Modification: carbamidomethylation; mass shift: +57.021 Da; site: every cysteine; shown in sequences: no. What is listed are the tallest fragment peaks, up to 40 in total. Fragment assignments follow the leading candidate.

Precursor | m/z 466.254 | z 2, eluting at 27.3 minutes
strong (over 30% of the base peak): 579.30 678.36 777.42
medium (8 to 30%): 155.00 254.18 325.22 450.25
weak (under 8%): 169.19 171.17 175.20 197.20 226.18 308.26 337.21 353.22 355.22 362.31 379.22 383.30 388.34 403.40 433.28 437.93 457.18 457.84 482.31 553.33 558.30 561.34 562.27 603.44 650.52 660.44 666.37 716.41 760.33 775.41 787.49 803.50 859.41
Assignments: 379.22 y3, 450.25 y4, 579.30 y5, 678.36 y6, 777.42 y7, 353.22 b4, 562.27 y5-NH3, 325.22 a4
First choice: GPVVEAGFR
ID confidence: confident, 99%
Other candidates: none
Elemental formula: C42H66N12O12; Share of listed intensity explained: 70%; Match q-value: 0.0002; Measured neutral mass: 930.493 Da; Order not shown by the fragments: G1-P2, G7-R9

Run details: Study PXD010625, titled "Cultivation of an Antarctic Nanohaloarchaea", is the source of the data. Protein digestion was performed with trypsin. Instrument for these spectra: Orbitrap Fusion Lumos.